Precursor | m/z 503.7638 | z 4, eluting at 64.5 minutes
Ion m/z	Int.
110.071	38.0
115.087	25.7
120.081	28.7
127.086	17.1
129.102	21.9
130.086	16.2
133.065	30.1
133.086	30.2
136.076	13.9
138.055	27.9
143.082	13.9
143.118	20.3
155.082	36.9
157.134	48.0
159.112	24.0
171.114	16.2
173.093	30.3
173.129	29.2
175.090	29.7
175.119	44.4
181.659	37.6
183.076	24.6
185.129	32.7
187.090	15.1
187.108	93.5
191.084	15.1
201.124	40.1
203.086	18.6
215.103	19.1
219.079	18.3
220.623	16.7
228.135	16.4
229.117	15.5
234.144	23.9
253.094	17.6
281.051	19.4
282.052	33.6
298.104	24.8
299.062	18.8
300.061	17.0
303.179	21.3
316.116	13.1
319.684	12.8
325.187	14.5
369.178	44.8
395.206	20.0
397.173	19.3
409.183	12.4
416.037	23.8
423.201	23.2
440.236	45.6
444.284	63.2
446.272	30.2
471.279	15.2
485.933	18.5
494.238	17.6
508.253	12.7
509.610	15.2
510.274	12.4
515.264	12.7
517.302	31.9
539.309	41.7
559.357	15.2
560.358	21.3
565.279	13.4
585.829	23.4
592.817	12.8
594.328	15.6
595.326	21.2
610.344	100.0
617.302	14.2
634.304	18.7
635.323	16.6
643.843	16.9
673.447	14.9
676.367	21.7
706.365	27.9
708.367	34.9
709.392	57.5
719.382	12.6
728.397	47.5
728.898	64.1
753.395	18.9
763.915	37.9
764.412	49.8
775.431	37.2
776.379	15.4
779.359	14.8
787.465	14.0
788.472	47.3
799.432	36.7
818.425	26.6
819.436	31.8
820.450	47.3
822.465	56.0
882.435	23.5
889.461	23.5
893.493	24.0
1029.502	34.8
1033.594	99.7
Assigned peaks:
610.34,y5
1033.59,y9
728.90,y13^2 13C
764.41,y14^2 13C
728.40,y13^2
440.24,y3
175.12,y1
539.31,y4
110.07,H immonium
763.92,y14^2
799.43,y15^2
517.30,y9^2
173.09,a2
298.10,b3-H2O
183.08,b2-H2O
585.83,y10^2
423.20,int GLDH
303.18,y2
397.17,b4-H2O
485.93,y13^3
220.62,y3^2
509.61,y14^3
325.19,int PNI
316.12,b3
719.38,y13-H2O^2
Suggested sequence: EADVAAGLDHPNIVAVHQR (confidence 0.99)
Chemical formula: C86H138N28O28 | Mass error: +1.3 ppm | Matched intensity: 32% | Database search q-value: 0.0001 | Organism: Mycobacterium tuberculosis | Precursor neutral mass: 2011.026 Da | Residues whose order the peaks leave open: E1-D3, G7-D9, P11-V14
Probably mixed in: M(ox)AMMFEDGHPLSK, charge 3, m/z 503.89; its peaks: b2 219.08, y2 234.14, y4 444.28, y7 753.40, y8 882.44, y9 1029.50

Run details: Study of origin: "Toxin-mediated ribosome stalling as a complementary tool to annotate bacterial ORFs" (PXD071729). Sample from Mycobacterium tuberculosis H37Rv. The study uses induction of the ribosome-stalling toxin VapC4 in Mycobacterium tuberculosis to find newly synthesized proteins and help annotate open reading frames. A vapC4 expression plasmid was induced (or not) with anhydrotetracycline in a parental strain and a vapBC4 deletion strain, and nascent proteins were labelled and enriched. Digestion enzyme: trypsin. Acquired on Orbitrap Eclipse.